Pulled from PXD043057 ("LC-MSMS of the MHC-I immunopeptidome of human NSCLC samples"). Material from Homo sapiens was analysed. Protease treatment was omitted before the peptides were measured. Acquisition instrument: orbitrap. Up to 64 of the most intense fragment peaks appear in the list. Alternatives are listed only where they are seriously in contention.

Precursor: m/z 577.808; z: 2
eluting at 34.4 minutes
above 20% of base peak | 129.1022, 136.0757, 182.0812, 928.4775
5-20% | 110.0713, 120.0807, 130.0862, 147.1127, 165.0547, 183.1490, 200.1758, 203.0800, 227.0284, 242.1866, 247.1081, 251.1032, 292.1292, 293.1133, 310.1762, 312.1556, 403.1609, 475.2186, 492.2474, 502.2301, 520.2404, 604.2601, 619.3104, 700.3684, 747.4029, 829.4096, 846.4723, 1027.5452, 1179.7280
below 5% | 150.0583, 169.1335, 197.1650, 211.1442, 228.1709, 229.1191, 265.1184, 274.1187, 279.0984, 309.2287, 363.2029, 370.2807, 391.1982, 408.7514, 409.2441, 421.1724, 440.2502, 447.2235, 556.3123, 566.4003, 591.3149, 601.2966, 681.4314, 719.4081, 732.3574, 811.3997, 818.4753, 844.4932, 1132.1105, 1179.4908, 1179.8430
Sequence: KLKPVDYEY, probability 0.99
Protein match: Mitogen-activated protein kinase kinase kinase 14 (MAP3K14, Q99558); Position in protein: 385-393; Species: Homo sapiens; Observed mass: 1153.601 Da; Order taken from the database: K1-L2, P4-V5
Fragment matches:
182.0812	y1
242.1866	b2
370.2807	b3
566.4003	b5
681.4314	b6
844.4932	b7
293.1133	y2-H2O
136.0757	imm Y
Likely co-fragmented peptide: KVVEGSFVYK [z=2] - y1 147.1127, b2 228.1709, y2 310.1762, y3 409.2441, y4 556.3123, y6 700.3684, b7 747.4029, y7 829.4096, b8 846.4723, y8 928.4775, y9 1027.5452